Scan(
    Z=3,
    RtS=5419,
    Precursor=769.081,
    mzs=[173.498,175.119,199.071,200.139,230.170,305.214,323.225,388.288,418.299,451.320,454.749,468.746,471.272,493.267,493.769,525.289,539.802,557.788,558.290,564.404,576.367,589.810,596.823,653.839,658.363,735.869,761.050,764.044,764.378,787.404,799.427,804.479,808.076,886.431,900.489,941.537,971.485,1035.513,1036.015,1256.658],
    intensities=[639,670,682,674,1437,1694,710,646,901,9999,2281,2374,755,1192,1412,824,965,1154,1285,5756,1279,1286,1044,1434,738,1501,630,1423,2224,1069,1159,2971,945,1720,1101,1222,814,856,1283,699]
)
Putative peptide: (+304.21)-LHEDHLEQVLEAAAQAAR, confident, 99%
Formula: C93[13C]7H162N28[15N]2O32 | Monoisotopic mass: 2304.2147 Da | Explained intensity: 23% | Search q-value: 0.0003 | Observed mass: 2304.221 Da | Order not fixed by the main ion series: H2-D4, A12-A17
Marked peaks:
175.119,y1
658.363,y7
787.404,y8
900.489,y9
1256.658,y12
418.299,b1
799.427,b4
468.746,b5++
525.289,b6++
589.810,b7++
653.839,b8++
305.214,tag ion

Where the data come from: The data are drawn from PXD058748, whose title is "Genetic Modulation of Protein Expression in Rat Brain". Species of origin: Rattus norvegicus. Recorded for this sample: material: whole brain. The sample was digested using trypsin. Run on Orbitrap Fusion, fragmented with HCD.